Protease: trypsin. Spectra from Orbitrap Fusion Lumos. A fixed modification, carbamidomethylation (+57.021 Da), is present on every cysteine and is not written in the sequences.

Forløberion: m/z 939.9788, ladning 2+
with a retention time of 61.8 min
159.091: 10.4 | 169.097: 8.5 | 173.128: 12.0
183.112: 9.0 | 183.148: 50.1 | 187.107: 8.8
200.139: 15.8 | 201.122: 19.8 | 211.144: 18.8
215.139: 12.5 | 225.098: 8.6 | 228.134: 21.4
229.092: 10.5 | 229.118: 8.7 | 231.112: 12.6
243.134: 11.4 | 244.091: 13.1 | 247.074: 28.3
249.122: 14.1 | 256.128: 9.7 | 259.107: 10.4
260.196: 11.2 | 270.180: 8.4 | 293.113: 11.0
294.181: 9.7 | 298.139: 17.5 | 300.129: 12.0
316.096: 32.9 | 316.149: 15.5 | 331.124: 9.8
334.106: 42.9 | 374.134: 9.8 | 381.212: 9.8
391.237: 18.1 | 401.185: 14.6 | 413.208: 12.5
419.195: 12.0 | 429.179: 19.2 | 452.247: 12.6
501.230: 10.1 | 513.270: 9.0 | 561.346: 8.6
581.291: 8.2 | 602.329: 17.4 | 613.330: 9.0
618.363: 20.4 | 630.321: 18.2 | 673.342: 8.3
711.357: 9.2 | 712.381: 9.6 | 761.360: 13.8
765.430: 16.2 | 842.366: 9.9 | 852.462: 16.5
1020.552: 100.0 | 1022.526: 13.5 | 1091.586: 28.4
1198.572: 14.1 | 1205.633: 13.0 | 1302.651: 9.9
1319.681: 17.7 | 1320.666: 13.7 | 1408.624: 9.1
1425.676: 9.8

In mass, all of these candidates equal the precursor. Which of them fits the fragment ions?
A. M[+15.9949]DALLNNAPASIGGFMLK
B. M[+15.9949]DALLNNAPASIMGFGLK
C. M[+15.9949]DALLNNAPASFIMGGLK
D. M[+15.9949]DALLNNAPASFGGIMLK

M[+15.9949]DALLNNAPASFGGIMLK, labeled D.

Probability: 99%
Peak identities: [(228.134, "int GGI"), (256.128, "int PAS"), (260.196, "y2"), (300.129, "int NNA"), (316.096, "b3-H2O"), (334.106, "b3"), (391.237, "y3"), (429.179, "b4-H2O"), (561.346, "y5"), (618.363, "y6"), (765.430, "y7"), (842.366, "b8-NH3"), (852.462, "y8"), (1020.552, "y10"), (1091.586, "y11"), (1205.633, "y12"), (1302.651, "y13-NH3"), (1319.681, "y13")]